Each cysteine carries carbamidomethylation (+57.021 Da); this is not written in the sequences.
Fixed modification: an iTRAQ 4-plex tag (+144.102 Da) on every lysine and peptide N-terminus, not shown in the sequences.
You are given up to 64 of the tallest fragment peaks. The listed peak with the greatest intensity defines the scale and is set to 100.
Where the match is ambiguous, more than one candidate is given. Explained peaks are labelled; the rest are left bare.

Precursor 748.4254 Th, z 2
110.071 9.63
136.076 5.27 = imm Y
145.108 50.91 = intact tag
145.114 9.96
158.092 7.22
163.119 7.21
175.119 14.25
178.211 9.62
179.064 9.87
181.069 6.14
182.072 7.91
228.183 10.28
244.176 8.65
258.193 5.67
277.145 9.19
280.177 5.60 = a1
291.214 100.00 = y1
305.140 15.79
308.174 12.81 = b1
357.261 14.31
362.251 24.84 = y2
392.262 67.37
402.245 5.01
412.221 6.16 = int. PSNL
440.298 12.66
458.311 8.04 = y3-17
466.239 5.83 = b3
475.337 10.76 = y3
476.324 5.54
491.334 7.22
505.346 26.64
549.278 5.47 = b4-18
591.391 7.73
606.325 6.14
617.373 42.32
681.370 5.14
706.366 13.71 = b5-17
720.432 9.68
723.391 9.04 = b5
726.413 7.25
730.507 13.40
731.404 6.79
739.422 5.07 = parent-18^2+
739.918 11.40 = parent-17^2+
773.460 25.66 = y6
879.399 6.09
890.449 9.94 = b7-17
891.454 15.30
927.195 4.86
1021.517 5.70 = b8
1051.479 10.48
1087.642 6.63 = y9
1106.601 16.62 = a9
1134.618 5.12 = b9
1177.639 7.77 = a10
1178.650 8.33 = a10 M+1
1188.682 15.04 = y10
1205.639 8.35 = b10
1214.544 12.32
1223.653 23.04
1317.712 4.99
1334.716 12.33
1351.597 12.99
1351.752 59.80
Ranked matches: {"YTGTRPSNLAK": "99%"}
Mods: only the fixed ones
Elemental formula: C60[13C]6H110N18[15N]2O19
Precursor error: -2.4 ppm
Explained intensity: 42%
Cleavages seen: 7 of 10
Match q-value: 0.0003
Neutral mass: 1494.836 Da

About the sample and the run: Species of origin: Mus musculus. Experimental condition: material: sperm; itraq mix: Cmtm4 knockout and wild type. Digestion protease: trypsin. Source instrument: Q Exactive.